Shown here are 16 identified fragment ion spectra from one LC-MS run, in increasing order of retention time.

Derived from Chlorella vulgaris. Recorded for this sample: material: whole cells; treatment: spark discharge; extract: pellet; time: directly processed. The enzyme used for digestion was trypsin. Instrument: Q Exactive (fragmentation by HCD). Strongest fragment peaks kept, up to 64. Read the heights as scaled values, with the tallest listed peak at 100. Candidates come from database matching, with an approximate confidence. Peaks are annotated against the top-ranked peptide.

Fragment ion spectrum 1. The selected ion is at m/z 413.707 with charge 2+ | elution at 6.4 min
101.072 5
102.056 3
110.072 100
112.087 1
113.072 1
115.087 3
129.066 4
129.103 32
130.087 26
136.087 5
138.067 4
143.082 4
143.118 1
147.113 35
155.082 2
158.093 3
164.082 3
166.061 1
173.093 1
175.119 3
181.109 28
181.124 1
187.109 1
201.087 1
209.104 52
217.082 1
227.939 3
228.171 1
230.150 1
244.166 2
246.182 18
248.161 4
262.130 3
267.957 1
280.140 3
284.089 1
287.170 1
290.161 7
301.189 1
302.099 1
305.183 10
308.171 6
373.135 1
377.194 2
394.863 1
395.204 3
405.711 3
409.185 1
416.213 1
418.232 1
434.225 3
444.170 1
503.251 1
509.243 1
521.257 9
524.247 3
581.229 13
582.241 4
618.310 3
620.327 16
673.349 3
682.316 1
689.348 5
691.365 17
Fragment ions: 147.113: y1 +K | 246.182: y2 +V | 418.232: y4 +GD | 618.310: y6 +AE | 689.348: y7 +A | 209.104: b2 +HA | 280.140: b3 +A | 409.185: b4 +E | 581.229: b6 +GD | 129.103: y1-18 | 130.087: y1-17 | 228.171: y2-18 | 262.130: b3-18 | 181.109: a2 | 115.087: internal AA-28 | 143.082: internal AA | 173.093: internal AE-28 | 201.087: internal AE | 284.089: internal EGD-18 | 302.099: internal EGD | 373.135: internal AEGD | 102.056: immonium E | 110.072: immonium H
Candidates, best first:
- HAAEGDVK - 0.99
Elemental formula: C34H55N11O13
Order taken from the database: G5-D6

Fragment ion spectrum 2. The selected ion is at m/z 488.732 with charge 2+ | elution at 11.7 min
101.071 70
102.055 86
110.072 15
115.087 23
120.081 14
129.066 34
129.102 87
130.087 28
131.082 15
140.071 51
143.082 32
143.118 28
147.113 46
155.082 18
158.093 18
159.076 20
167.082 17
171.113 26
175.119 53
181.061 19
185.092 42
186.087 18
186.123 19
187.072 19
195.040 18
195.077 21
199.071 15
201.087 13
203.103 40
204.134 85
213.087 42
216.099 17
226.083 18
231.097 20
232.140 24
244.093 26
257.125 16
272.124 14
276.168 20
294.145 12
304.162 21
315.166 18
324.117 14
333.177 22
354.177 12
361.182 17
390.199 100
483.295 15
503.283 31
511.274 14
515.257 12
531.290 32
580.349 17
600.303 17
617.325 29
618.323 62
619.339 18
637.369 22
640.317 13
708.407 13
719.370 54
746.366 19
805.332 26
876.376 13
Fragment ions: 147.113: y1 +K | 204.134: y2 +G | 333.177: y3 +E | 390.199: y4 +G | 503.283: y5 +I | 617.325: y6 +N | 746.366: y7 +E | 231.097: b2 +ET | 129.102: y1-18 | 130.087: y1-17 | 186.123: y2-18 | 315.166: y3-18 | 600.303: y6-17 | 213.087: b2-18 | 102.055: a1 | 203.103: a2 | 226.083: internal GEG-18 | 244.093: internal GEG
Candidates, best first:
- ETENIGEGK - 0.99
Elemental formula: C39H65N11O18
Order taken from the database: E1-T2

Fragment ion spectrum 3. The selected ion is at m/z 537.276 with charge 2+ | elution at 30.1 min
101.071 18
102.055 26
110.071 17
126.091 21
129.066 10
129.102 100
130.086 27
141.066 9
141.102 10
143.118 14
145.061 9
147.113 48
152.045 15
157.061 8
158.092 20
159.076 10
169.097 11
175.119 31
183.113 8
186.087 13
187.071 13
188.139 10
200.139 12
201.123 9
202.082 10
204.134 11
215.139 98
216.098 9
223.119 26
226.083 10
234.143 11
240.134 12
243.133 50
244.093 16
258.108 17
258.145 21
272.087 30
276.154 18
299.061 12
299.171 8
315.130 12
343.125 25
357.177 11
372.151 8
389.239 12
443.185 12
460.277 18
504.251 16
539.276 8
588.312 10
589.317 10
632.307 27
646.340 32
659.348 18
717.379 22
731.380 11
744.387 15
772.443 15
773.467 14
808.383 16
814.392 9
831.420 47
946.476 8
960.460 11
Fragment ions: 147.113: y1 +K | 276.154: y2 +E | 389.239: y3 +I | 460.277: y4 +A | 589.317: y5 +E | 646.340: y6 +G | 717.379: y7 +A | 831.420: y8 +N | 960.460: y9 +E | 243.133: b2 +LE | 357.177: b3 +N | 129.102: y1-18 | 130.086: y1-17 | 258.145: y2-18 | 814.392: y8-17 | 215.139: a2 | 258.108: internal AGE | 315.130: internal ENA | 372.151: internal ENAG | 102.055: immonium E
Candidates, best first:
- LENAGEAIEK - 0.99
Elemental formula: C45H76N12O18
Order taken from the database: none

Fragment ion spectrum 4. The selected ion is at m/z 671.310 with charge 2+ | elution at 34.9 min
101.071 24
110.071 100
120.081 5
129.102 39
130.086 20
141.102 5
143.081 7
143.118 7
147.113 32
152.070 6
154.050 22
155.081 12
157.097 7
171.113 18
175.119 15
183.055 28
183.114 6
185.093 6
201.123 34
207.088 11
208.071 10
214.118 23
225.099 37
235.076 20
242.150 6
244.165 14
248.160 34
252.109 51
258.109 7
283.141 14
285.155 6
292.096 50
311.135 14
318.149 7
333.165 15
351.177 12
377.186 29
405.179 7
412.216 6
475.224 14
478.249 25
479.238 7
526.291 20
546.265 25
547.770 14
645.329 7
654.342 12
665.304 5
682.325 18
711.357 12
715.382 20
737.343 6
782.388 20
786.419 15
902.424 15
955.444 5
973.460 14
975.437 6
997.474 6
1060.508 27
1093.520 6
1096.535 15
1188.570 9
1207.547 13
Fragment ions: 147.113: y1 +K | 244.165: y2 +P | 526.291: y5 +PAN | 225.099: b2 +SH | 129.102: y1-18 | 130.086: y1-17 | 412.216: y4-17 | 207.088: b2-18 | 283.141: internal PAN | 110.071: immonium H
Candidates, best first:
- SHYDTPDPANPK - 0.90
Elemental formula: C58H84N16O21
Order taken from the database: S1-H2, Y3-D7, P8-N10

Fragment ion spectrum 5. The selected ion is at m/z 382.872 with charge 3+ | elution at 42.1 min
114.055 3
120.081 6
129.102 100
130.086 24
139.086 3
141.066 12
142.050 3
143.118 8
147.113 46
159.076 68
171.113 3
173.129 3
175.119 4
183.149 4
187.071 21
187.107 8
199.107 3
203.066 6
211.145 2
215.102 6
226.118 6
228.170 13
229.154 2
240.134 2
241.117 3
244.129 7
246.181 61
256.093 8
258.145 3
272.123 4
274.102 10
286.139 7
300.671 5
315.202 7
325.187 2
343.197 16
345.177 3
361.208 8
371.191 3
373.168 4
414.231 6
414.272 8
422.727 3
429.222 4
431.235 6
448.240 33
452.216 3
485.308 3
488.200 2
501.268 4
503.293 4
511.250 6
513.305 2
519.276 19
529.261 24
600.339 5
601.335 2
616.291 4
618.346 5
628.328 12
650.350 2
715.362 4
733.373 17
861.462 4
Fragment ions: 147.113: y1 +K | 246.181: y2 +V | 361.208: y3 +D | 448.240: y4 +S | 519.276: y5 +A | 618.346: y6 +V | 733.373: y7 +D | 861.462: y8 +K | 431.235: y8^2+ | 187.071: b2 +DA | 286.139: b3 +V | 414.231: b4 +K | 529.261: b5 +D | 628.328: b6 +V | 129.102: y1-18 | 130.086: y1-17 | 228.170: y2-18 | 229.154: y2-17 | 343.197: y3-18 | 501.268: y5-18 | 600.339: y6-18 | 300.671: y6-18^2+ | 715.362: y7-18 | 422.727: y8-17^2+ | 199.107: b4-17^2+ | 511.250: b5-18 | 159.076: a2 | 258.145: a3 | 143.118: internal AV-28 | 171.113: internal AV | 187.107: internal DV-28 | 203.066: internal SD | 215.102: internal DV | 244.129: internal KD | 256.093: internal ASD-18 | 274.102: internal ASD
Candidates, best first:
- DAVKDVASDVK - 0.99
Elemental formula: C48H83N13O19
Order taken from the database: D1-A2

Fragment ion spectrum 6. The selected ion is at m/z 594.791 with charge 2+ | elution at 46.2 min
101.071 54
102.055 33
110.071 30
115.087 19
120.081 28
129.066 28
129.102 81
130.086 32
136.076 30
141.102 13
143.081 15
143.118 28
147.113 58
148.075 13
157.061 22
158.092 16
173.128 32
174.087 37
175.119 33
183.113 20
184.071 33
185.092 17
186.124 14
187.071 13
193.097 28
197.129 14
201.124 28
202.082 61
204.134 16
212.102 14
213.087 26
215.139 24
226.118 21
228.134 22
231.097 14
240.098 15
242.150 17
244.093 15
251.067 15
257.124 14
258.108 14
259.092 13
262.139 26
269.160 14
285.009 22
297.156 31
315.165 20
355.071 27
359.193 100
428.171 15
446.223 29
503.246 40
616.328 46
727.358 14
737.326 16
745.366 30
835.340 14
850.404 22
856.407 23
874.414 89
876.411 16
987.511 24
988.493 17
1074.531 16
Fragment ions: 147.113: y1 +K | 262.139: y2 +D | 359.193: y3 +P | 446.223: y4 +S | 503.246: y5 +G | 616.328: y6 +L | 745.366: y7 +E | 874.414: y8 +E | 1074.531: y10 +SI | 202.082: b2 +NS | 315.165: b3 +I | 129.102: y1-18 | 130.086: y1-17 | 727.358: y7-18 | 856.407: y8-18 | 184.071: b2-18 | 297.156: b3-18 | 174.087: a2 | 173.128: internal SI-28 | 183.113: internal SI-18 | 185.092: internal SP | 201.124: internal SI | 213.087: internal PD | 231.097: internal EE-28 | 259.092: internal EE | 102.055: immonium E
Candidates, best first:
- NSIEELGSPDK - 0.99
Elemental formula: C49H81N13O21
Order taken from the database: none

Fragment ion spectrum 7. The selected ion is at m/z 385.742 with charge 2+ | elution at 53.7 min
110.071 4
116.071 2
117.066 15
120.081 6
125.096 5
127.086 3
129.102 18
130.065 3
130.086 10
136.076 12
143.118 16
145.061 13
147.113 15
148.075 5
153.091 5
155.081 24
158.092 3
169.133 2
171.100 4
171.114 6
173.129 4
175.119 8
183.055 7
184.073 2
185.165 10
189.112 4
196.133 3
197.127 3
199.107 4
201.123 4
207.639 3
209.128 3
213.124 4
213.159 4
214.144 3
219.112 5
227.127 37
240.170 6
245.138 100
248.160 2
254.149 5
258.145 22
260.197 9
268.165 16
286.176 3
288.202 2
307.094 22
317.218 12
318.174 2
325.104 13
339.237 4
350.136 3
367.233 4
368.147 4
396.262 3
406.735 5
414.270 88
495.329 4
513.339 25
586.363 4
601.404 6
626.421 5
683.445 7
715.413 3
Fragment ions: 147.113: y1 +K | 260.197: y2 +I | 317.218: y3 +G | 414.270: y4 +P | 207.639: y4^2+ | 513.339: y5 +V | 626.421: y6 +L | 683.445: y7 +G | 145.061: b2 +SG | 258.145: b3 +L | 129.102: y1-18 | 130.086: y1-17 | 396.262: y4-18 | 117.066: a2 | 254.149: internal VPG | 268.165: internal PGI | 367.233: internal GLVP
Candidates, best first:
- SGLVPGIK - 0.99
Elemental formula: C35H63N9O10
Order taken from the database: none

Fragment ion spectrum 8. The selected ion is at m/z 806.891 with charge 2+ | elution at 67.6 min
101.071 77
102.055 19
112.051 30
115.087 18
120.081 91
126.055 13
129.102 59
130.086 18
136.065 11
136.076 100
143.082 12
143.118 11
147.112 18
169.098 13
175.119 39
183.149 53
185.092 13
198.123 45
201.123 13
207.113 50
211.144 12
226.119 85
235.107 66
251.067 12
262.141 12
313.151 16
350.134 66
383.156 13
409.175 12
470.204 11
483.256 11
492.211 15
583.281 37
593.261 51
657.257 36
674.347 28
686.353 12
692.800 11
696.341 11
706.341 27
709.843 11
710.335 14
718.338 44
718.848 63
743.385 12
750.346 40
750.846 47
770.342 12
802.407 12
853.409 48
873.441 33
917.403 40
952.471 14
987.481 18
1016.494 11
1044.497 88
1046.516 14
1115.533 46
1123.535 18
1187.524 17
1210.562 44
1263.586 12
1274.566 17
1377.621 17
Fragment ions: 147.112: y1 +K | 262.141: y2 +D | 409.175: y3 +M[Oxidation] | 657.257: y5 +TM[Oxidation] | 770.342: y6 +I | 917.403: y7 +F | 1274.566: y11 | 750.346: y13^2+ +PQ | 211.144: b2 +LP | 483.256: b5 +QSG | 129.102: y1-18 | 130.086: y1-17 | 492.211: y4-64 | 593.261: y5-64 | 706.341: y6-64 | 853.409: y7-64 | 183.149: a2 | 313.151: internal PQS | 583.281: internal PQSGNV | 101.071: immonium Q | 120.081: immonium F | 750.846: y13^2+ M+1
Candidates, best first:
- LPQSGNVFITM[Oxidation]M[Oxidation]DK - 0.99
Elemental formula: C69H113N17O23S2
Order taken from the database: S4-G5, N6-V7, T10-M11

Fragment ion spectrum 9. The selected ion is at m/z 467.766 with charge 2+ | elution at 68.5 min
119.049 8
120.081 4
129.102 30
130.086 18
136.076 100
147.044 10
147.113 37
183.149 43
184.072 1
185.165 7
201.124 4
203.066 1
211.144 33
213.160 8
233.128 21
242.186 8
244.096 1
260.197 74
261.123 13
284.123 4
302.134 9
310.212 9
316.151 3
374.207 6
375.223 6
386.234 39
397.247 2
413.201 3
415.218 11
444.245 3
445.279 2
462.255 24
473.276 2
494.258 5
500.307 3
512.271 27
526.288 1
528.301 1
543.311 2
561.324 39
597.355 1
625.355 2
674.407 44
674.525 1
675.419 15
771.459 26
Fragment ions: 147.113: y1 +K | 260.197: y2 +L | 375.223: y3 +D | 462.255: y4 +S | 561.324: y5 +V | 674.407: y6 +L | 771.459: y7 +P | 386.234: y7^2+ | 261.123: b2 +YP | 374.207: b3 +L | 473.276: b4 +V | 129.102: y1-18 | 130.086: y1-17 | 242.186: y2-18 | 444.245: y4-18 | 543.311: y5-18 | 233.128: a2 | 445.279: a4 | 183.149: internal PL-28 | 185.165: internal LV-28 | 203.066: internal SD | 211.144: internal PL | 213.160: internal LV | 284.123: internal VSD-18 | 302.134: internal VSD | 310.212: internal PLV | 316.151: internal SDL | 397.247: internal PLVS | 415.218: internal LVSD | 512.271: internal PLVSD | 625.355: internal PLVSDL | 136.076: immonium Y
Candidates, best first:
- YPLVSDLK - 0.99
Elemental formula: C44H71N9O13
Order taken from the database: none

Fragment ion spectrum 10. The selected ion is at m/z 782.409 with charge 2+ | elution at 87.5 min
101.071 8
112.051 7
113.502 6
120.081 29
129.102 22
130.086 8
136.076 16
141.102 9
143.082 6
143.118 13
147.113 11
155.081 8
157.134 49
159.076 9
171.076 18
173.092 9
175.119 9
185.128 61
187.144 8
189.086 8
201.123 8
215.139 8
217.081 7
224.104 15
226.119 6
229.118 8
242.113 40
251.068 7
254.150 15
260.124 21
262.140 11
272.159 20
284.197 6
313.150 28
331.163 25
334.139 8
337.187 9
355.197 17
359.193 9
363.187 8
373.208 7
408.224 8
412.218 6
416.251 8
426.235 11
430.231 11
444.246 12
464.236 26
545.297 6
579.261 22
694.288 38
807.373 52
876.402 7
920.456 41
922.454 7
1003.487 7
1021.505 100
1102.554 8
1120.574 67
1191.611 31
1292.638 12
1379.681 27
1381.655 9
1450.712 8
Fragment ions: 147.113: y1 +K | 262.140: y2 +D | 363.187: y3 +T | 464.236: y4 +T | 579.261: y5 +D | 694.288: y6 +D | 807.373: y7 +L | 920.456: y8 +L | 1021.505: y9 +T | 1120.574: y10 +V | 1191.611: y11 +A | 1379.681: y13 +ST | 185.128: b2 +IA | 272.159: b3 +S | 373.208: b4 +T | 444.246: b5 +A | 129.102: y1-18 | 130.086: y1-17 | 1003.487: y9-18 | 1102.554: y10-18 | 254.150: b3-18 | 355.197: b4-18 | 426.235: b5-18 | 157.134: a2 | 416.251: a5 | 155.081: internal TA-18 | 159.076: internal AS | 171.076: internal ST-18 | 173.092: internal TA | 187.144: internal TL-28 | 189.086: internal ST | 201.123: internal VT | 215.139: internal TL | 217.081: internal DT | 229.118: internal LD | 242.113: internal AST-18 | 260.124: internal AST | 331.163: internal ASTA | 359.193: internal STAV
Candidates, best first:
- IASTAVTLLDDTTDK - 0.99
Elemental formula: C66H114N16O27
Order taken from the database: I1-A2

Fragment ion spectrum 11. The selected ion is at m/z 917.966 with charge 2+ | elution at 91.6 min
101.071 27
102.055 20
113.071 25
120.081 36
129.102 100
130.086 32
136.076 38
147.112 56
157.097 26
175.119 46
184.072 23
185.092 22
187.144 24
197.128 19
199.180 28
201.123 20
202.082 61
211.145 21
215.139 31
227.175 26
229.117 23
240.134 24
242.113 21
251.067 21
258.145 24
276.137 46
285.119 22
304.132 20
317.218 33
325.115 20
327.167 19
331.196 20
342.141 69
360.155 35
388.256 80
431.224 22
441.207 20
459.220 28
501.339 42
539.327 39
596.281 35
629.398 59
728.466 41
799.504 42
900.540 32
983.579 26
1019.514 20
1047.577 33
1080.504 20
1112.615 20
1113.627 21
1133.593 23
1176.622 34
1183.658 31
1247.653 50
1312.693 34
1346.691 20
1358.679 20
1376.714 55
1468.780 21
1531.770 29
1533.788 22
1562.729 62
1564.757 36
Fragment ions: 147.112: y1 +K | 317.218: y3 +GL | 388.256: y4 +A | 501.339: y5 +I | 629.398: y6 +Q | 728.466: y7 +V | 799.504: y8 +A | 1047.577: y10 +M[Oxidation]T | 1176.622: y11 +E | 1376.714: y13 +EA | 202.082: b2 +NS | 360.155: b4 +TG | 459.220: b5 +V | 129.102: y1-18 | 130.086: y1-17 | 184.072: b2-18 | 285.119: b3-18 | 342.141: b4-18 | 441.207: b5-18 | 431.224: a5 | 157.097: internal GV | 201.123: internal VE-28 | 229.117: internal VE | 240.134: internal TGV-18 | 258.145: internal TGV | 101.071: immonium Q | 102.055: immonium E
Candidates, best first:
- NSTGVEAEM[Oxidation]TAVQIAGLK - 0.99
Elemental formula: C76H131N21O29S
Order taken from the database: N1-S2, T3-G4, E6-A7, M9-T10, G16-L17

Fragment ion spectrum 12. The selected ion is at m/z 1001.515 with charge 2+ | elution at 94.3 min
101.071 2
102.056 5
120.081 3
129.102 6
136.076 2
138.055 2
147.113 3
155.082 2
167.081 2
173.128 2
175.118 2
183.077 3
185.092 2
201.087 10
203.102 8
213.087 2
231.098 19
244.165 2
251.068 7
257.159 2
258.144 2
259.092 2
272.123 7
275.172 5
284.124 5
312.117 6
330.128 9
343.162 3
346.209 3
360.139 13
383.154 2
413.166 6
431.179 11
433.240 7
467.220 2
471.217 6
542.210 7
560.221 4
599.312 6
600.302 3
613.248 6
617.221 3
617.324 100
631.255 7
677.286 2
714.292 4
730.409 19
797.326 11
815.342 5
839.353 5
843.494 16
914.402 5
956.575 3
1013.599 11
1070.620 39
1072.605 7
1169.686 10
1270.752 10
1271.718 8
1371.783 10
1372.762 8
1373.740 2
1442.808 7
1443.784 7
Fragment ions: 147.113: y1 +K | 275.172: y2 +Q | 346.209: y3 +A | 433.240: y4 +S | 617.324: y6 +PS | 730.409: y7 +L | 843.494: y8 +L | 956.575: y9 +I | 1013.599: y10 +G | 1070.620: y11 +G | 1169.686: y12 +V | 1270.752: y13 +T | 1371.783: y14 +T | 1442.808: y15 +A | 231.098: b2 +TE | 360.139: b3 +E | 431.179: b4 +A | 560.221: b5 +E | 631.255: b6 +A | 129.102: y1-18 | 257.159: y2-18 | 258.144: y2-17 | 599.312: y6-18 | 600.302: y6-17 | 213.087: b2-18 | 413.166: b4-18 | 542.210: b5-18 | 613.248: b6-18 | 714.292: b7-18 | 815.342: b8-18 | 914.402: b9-18 | 203.102: a2 | 167.081: internal PS-18 | 183.077: internal EA-18 | 185.092: internal PS | 201.087: internal EA | 259.092: internal EE | 272.123: internal AEA | 312.117: internal EEA-18 | 330.128: internal EEA | 343.162: internal PSSA | 471.217: internal PSSAQ | 101.071: immonium Q | 102.056: immonium E
Candidates, best first:
- TEEAEATTVGGILLPSSAQK - 0.99
Elemental formula: C85H144N22O33
Order taken from the database: T1-E2, P15-S16

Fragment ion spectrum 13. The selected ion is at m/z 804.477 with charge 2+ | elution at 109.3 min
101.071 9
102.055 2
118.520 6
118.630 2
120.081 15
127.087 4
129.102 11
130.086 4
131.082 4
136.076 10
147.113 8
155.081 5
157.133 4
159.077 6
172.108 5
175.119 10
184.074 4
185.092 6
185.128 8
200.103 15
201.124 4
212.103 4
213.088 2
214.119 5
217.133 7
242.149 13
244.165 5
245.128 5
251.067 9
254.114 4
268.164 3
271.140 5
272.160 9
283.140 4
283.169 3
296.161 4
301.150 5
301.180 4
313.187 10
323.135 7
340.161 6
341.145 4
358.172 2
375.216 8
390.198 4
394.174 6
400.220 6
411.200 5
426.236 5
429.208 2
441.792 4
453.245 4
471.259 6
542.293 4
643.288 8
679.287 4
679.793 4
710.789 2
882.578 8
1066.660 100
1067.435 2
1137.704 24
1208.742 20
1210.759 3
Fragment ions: 175.119: y1 +R | 882.578: y8 | 441.792: y8^2+ | 1066.660: y10 +PS | 1137.704: y11 +A | 1208.742: y12 +A | 159.077: b2 +SA | 272.160: b3 +I | 400.220: b4 +Q | 471.259: b5 +A | 542.293: b6 +A | 453.245: b5-18 | 131.082: a2 | 244.165: a3 | 157.133: internal AI-28 | 172.108: internal QA-28 | 185.092: internal PS | 185.128: internal AI | 200.103: internal QA | 201.124: internal SL | 242.149: internal IQ | 271.140: internal QAA | 313.187: internal AIQ | 101.071: immonium Q
Candidates, best first:
- SAIQAAPSPVSLVLVR - 0.90
Elemental formula: C72H126N20O21
Order taken from the database: S1-A2, P7-S8, P9-V15

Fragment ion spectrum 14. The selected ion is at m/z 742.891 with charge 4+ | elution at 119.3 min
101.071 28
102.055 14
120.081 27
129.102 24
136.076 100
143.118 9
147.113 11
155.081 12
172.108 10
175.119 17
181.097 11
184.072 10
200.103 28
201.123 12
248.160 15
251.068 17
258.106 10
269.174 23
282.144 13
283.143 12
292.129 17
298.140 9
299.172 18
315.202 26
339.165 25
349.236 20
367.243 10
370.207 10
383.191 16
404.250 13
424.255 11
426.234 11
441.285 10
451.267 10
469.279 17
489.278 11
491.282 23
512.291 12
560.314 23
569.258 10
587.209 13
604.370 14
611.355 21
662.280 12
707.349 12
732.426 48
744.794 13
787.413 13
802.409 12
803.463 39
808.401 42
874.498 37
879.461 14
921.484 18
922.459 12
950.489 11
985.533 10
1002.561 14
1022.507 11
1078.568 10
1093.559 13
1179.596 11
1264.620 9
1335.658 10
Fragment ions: 147.113: y1 +K | 248.160: y2 +T | 404.250: y4 +GV | 491.282: y5 +S | 604.370: y6 +I | 732.426: y8 +GA | 803.463: y9 +A | 874.498: y10 +A | 1002.561: y11 +Q | 200.103: b2 +QA | 299.172: b3 +V | 469.279: b5 +GL | 129.102: y1-18 | 985.533: y11-17 | 802.409: y17-18^2+ | 1093.559: y23-17^2+ | 282.144: b3-17 | 339.165: b4-17 | 451.267: b5-18 | 101.071: a1 | 172.108: a2 | 441.285: a5 | 201.123: internal IS | 292.129: internal YQ | 298.140: internal PAE | 383.191: internal PVGE | 426.234: internal PAEK | 102.055: immonium E | 136.076: immonium Y
Candidates, best first:
- QAVGLPAEKPVGEAAQEGAYQAAGAISGVTK - 0.90
Elemental formula: C129H210N36O44
Order taken from the database: Q1-A2, G4-L5, P6-Y20, G24-A25, G28-V29

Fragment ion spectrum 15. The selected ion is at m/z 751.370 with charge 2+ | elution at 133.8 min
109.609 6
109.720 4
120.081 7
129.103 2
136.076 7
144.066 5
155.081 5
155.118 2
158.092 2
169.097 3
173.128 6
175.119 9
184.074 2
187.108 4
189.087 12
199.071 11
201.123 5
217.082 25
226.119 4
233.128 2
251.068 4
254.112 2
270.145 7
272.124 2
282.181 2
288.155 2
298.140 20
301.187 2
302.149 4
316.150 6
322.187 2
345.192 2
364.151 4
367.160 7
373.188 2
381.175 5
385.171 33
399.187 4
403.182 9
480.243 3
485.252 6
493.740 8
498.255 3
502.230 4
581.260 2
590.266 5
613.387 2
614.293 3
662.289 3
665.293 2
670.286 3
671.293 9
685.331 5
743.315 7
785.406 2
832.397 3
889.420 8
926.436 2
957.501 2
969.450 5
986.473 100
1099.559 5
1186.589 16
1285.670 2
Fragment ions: 175.119: y1 +R | 322.187: y2 +F | 485.252: y3 +Y | 614.293: y4 +E | 685.331: y5 +A | 832.397: y6 +F | 889.420: y7 +G | 986.473: y8 +P | 493.740: y8^2+ | 1099.559: y9 +L | 1186.589: y10 +S | 217.082: b2 +DT | 316.150: b3 +V | 403.182: b4 +S | 158.092: y1-17 | 969.450: y8-17 | 199.071: b2-18 | 298.140: b3-18 | 385.171: b4-18 | 498.255: b5-18 | 189.087: a2 | 288.155: a3 | 155.081: internal PG | 169.097: internal VS-18 | 173.128: internal TV-28 | 187.108: internal VS | 201.123: internal TV | 302.149: internal PGF | 364.151: internal AEY | 373.188: internal PGFA | 502.230: internal PGFAE | 665.293: internal PGFAEY | 120.081: immonium F | 136.076: immonium Y
Candidates, best first:
- DTVSLPGFAEYFR - 0.99
Elemental formula: C70H100N16O21
Order taken from the database: D1-T2

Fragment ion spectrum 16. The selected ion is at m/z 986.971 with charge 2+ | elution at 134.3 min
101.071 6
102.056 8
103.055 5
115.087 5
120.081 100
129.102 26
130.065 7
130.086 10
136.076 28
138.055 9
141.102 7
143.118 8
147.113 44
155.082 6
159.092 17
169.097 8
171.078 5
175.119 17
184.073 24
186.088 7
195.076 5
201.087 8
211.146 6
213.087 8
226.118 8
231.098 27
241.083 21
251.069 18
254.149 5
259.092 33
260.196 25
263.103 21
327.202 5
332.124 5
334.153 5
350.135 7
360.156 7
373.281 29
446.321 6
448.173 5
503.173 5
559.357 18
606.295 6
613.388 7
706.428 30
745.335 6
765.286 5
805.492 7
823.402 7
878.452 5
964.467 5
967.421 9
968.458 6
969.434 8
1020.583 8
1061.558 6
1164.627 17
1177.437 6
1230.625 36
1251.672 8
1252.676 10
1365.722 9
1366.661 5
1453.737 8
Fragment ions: 147.113: y1 +K | 260.196: y2 +L | 373.281: y3 +L | 559.357: y4 +W | 706.428: y5 +F | 805.492: y6 +V | 1020.583: y8 +SQ | 1164.627: y10 +GS | 1251.672: y11 +S | 1365.722: y12 +N | 259.092: b2 +EE | 129.102: y1-18 | 130.086: y1-17 | 241.083: b2-18 | 503.173: b4-18 | 102.056: a1 | 231.098: a2 | 263.103: internal FD | 332.124: internal FDS-18 | 334.153: internal FW | 350.135: internal FDS | 101.071: immonium Q | 120.081: immonium F | 159.092: immonium W | 1252.676: y11 M+1
Candidates, best first:
- EEFDSNSGSSQVFWLLK - 0.99
Elemental formula: C89H129N21O30
Order taken from the database: F3-S5, G8-S9, S10-Q11